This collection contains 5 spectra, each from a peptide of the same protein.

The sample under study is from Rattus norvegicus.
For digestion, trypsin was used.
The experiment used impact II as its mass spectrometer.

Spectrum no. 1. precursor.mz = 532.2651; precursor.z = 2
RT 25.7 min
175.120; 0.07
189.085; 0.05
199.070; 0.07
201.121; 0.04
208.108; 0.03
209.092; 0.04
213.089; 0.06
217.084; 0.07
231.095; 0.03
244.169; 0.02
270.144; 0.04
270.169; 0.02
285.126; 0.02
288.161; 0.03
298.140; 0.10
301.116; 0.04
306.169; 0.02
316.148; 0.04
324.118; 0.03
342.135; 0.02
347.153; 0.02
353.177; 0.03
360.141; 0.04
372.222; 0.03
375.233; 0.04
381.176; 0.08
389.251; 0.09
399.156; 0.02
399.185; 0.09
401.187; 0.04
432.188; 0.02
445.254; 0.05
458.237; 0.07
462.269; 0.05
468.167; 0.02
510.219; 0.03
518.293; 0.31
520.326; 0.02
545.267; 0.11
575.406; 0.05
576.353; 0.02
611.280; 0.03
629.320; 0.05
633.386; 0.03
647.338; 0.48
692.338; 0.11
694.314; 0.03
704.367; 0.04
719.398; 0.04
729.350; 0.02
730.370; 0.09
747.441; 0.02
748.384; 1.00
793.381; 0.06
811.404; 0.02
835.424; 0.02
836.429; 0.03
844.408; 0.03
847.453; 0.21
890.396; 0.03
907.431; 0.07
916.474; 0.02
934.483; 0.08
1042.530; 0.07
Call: ESVTEETLR (almost certain)
Annotated peaks: 175.120 is y1, 189.085 is a2, 199.070 is b2-H2O, 217.084 is b2, 298.140 is b3-H2O, 316.148 is b3, 360.141 is internal TEE, 372.222 is y3-NH3, 389.251 is y3, 399.185 is b4-H2O, 518.293 is y4, 629.320 is y5-H2O, 647.338 is y5, 730.370 is y6-H2O, 748.384 is y6, 847.453 is y7, 916.474 is y8-H2O, 934.483 is y8

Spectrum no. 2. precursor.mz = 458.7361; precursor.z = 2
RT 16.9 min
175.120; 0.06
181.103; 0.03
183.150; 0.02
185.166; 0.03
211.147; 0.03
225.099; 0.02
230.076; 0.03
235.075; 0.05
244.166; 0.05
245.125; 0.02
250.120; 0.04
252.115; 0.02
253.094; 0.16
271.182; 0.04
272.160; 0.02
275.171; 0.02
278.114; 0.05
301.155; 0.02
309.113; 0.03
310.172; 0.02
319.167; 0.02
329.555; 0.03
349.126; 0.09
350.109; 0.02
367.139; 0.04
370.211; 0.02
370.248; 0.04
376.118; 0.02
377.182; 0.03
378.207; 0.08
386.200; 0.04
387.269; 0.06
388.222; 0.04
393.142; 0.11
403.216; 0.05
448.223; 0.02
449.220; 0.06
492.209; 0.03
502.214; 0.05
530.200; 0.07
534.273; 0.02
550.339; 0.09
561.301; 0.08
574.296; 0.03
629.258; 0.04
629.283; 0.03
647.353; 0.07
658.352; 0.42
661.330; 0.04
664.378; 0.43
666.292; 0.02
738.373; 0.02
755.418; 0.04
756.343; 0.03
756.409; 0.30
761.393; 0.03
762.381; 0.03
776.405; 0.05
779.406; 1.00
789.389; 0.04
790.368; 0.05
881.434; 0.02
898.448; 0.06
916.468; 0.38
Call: HDNYVIR (almost certain)
Annotated peaks: 175.120 is y1, 225.099 is a2, 230.076 is internal DN, 250.120 is internal NY-CO, 253.094 is b2, 278.114 is internal NY, 349.126 is b3-H2O, 350.109 is b3-NH3, 367.139 is b3, 370.248 is y3-NH3, 377.182 is internal NYV, 387.269 is y3, 393.142 is internal DNY, 492.209 is internal DNYV, 530.200 is b4, 550.339 is y4, 629.258 is b5, 647.353 is y5-NH3, 664.378 is y5, 761.393 is y6-H2O, 762.381 is y6-NH3, 779.406 is y6, 916.468 is p

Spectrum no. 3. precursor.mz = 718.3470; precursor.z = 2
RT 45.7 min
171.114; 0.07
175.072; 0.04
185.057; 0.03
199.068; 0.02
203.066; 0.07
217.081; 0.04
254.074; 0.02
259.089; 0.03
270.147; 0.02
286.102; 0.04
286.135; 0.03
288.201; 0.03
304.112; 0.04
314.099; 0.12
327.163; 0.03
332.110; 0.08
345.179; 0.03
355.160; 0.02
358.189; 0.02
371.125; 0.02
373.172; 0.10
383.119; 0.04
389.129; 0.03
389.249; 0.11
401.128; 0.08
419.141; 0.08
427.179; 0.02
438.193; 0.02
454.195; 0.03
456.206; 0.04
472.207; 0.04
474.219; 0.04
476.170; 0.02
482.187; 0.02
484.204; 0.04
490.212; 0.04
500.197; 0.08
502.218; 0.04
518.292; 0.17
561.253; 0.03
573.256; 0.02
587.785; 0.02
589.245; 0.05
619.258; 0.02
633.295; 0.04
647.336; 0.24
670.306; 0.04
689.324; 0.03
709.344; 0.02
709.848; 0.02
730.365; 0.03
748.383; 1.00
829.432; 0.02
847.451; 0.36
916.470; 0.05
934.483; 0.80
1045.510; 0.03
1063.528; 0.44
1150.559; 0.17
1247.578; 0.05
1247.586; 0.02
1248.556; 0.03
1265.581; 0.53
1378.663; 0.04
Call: GLN[+0.9840]SESVTEETLR (almost certain)
Annotated peaks: 171.114 is b2, 175.072 is internal N[+0.9840]S-CO, 185.057 is internal N[+0.9840]S-H2O, 203.066 is internal N[+0.9840]S, 217.081 is internal SE, 286.102 is internal SES-H2O, 288.201 is y2, 304.112 is internal SES, 314.099 is internal N[+0.9840]SE-H2O, 332.110 is internal N[+0.9840]SE, 345.179 is a4, 355.160 is b4-H2O, 373.172 is b4, 389.249 is y3, 419.141 is internal N[+0.9840]SES, 474.219 is a5, 484.204 is b5-H2O, 502.218 is b5, 518.292 is y4, 561.253 is a6, 589.245 is b6, 633.295 is y11++, 647.336 is y5, 670.306 is b7-H2O, 709.344 is p-H2O++, 709.848 is p-H2O++ isotope, 730.365 is y6-H2O, 748.383 is y6, 829.432 is y7-H2O, 847.451 is y7, 916.470 is y8-H2O, 934.483 is y8, 1045.510 is y9-H2O, 1063.528 is y9, 1150.559 is y10, 1247.578 is y11-H2O, 1248.556 is y11-NH3, 1265.581 is y11, 1378.663 is y12

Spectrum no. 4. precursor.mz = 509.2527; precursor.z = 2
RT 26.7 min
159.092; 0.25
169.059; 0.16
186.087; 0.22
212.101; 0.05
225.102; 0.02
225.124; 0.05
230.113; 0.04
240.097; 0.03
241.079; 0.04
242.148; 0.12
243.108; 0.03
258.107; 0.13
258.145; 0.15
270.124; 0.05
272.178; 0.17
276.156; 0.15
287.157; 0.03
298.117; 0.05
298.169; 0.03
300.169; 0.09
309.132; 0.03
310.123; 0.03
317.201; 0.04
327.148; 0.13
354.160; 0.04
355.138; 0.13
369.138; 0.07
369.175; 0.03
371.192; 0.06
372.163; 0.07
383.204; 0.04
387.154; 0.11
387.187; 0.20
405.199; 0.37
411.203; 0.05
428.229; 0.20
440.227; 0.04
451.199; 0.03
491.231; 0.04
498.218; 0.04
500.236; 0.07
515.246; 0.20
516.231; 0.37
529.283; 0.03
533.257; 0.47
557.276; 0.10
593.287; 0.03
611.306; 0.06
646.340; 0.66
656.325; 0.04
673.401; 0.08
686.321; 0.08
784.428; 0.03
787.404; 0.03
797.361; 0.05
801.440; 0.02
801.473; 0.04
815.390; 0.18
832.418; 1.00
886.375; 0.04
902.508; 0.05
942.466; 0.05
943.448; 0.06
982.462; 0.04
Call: GQWLQEEK (almost certain)
Annotated peaks: 159.092 is Imm-W, 169.059 is b2-NH3, 186.087 is b2, 230.113 is internal QE-CO, 240.097 is internal QE-H2O, 242.148 is internal LQ, 258.107 is internal QE, 258.145 is y2-H2O, 276.156 is y2, 300.169 is internal WL, 354.160 is b3-H2O, 355.138 is b3-NH3, 371.192 is internal LQE, 372.163 is b3, 387.187 is y3-H2O, 405.199 is y3, 428.229 is internal QWL, 500.236 is internal LQEE, 515.246 is y4-H2O, 516.231 is y4-NH3, 533.257 is y4, 646.340 is y5, 815.390 is y6-NH3, 832.418 is y6, 942.466 is y7-H2O, 943.448 is y7-NH3

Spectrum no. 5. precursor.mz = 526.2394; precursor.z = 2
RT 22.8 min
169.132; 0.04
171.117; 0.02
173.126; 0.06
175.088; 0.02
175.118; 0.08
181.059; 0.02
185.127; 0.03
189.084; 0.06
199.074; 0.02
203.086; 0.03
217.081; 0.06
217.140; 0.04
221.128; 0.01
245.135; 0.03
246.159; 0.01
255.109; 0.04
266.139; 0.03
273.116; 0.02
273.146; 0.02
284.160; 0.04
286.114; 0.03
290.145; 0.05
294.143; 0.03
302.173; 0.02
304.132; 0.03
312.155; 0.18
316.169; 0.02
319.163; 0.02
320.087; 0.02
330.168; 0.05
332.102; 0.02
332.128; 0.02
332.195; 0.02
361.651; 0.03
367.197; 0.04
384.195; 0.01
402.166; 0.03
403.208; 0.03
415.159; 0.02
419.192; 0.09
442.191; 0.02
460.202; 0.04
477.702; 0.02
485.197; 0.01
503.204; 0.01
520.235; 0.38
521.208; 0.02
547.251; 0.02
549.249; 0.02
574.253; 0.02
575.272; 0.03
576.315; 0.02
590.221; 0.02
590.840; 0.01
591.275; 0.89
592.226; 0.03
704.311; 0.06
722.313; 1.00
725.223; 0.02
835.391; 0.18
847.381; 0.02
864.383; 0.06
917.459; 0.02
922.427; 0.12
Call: ESIMATEDR (almost certain)
Annotated peaks: 175.088 is internal MA-CO, 175.118 is y1, 189.084 is a2, 199.074 is b2-H2O, 203.086 is internal MA, 217.081 is b2, 273.116 is y2-NH3, 290.145 is y2, 302.173 is a3, 304.132 is internal MAT, 312.155 is b3-H2O, 316.169 is internal IMA, 330.168 is b3, 402.166 is y3-NH3, 419.192 is y3, 503.204 is y4-NH3, 520.235 is y4, 574.253 is y5-NH3, 591.275 is y5, 704.311 is y6-H2O, 722.313 is y6, 835.391 is y7, 922.427 is y8

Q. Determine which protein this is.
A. Carbamoyl-phosphate synthase [ammonia], mitochondrial (Cps1, P07756).

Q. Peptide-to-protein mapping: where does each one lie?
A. GQWLQEEK (150-157), ESIMATEDR (539-547), GLNSESVTEETLR (893-905), ESVTEETLR (897-905), HDNYVIR (1447-1453).

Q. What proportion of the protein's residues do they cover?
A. Coverage by residue: 37 of 1500 (2%).